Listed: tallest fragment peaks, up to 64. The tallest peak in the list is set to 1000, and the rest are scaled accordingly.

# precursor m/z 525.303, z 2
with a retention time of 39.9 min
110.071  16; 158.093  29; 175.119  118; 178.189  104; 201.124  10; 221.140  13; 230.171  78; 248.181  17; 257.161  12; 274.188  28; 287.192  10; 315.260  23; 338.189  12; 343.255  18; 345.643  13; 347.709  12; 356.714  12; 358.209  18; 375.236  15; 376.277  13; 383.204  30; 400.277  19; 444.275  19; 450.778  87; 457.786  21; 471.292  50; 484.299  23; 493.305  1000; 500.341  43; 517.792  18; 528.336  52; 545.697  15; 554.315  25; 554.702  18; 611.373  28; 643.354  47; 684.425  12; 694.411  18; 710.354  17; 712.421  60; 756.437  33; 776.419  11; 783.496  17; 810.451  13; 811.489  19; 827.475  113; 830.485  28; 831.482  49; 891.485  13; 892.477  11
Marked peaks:
175.12 → y1
274.19 → y2
375.24 → y3
343.26 → b1
400.28 → b2
528.34 → b3
776.42 → b5
158.09 → y1-NH3
257.16 → y2-NH3
358.21 → y3-NH3
643.35 → y6-CH4SO
611.37 → b4-CH4SO
712.42 → b5-CH4SO
811.49 → b6-CH4SO
315.26 → a1
500.34 → a3
493.31 → precursor-CH4SO++
230.17 → intact tag
Best candidate: [+229.1629]-LGQM[+15.9949]TVR, probability 0.99
Elemental formula: C41[13C]4H81N12[15N]O13S; Theoretical neutral mass: 1048.5902 Da; Matched intensity: 65%; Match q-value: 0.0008

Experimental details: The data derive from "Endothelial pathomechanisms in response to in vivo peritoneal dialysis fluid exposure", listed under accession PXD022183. Biological source: Homo sapiens. Enzyme used for proteolysis: trypsin. Note that the data were acquired on Q Exactive with HCD fragmentation.